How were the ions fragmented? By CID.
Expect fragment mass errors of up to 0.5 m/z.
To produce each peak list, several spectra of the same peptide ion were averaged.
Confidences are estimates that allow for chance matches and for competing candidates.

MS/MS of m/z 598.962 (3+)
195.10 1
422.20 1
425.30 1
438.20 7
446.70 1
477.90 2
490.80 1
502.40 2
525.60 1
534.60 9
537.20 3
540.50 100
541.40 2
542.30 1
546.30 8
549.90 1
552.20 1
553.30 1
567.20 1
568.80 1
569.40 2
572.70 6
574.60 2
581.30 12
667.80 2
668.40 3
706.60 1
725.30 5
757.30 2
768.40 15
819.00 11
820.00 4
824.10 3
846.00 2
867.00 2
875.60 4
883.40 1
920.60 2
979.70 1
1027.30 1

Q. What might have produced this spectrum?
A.
1. ASTSNETTKPQLDTSSK - firm, 99%

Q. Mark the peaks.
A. y8²⁺ 438.20, y9²⁺ 502.40, y5 537.20, y15-H2O³⁺ 540.50, y12²⁺ 667.80, y13²⁺ 725.30, y14²⁺ 768.40, y15²⁺ 819.00, y8 875.60

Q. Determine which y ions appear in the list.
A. y5, y8, y9, y12, y13, y14 and y15.

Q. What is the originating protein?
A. Nucleoporin nup124 (nup124, Q09904), residues 841 to 857.